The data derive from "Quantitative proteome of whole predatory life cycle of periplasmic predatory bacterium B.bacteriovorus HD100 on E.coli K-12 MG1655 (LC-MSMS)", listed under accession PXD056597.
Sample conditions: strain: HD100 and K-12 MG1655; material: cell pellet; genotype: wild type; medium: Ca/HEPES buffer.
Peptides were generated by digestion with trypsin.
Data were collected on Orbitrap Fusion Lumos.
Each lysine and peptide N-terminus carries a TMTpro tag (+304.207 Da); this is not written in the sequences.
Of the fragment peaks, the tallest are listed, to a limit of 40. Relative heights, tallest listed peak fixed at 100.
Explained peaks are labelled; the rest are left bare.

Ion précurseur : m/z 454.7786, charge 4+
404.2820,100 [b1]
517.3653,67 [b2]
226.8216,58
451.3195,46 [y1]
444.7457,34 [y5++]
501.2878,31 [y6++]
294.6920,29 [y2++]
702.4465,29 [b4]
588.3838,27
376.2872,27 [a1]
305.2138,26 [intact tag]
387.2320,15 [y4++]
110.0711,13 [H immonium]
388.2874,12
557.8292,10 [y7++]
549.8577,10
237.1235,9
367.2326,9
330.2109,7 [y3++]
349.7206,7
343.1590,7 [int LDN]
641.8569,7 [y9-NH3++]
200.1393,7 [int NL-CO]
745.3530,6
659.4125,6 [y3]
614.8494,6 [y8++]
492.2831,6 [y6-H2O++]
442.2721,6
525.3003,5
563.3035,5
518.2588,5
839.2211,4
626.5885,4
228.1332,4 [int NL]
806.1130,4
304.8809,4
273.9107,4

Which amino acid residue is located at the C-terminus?
Residue: lysine (K).

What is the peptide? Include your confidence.
VIANLLDNAHK
Chance of being right: 99%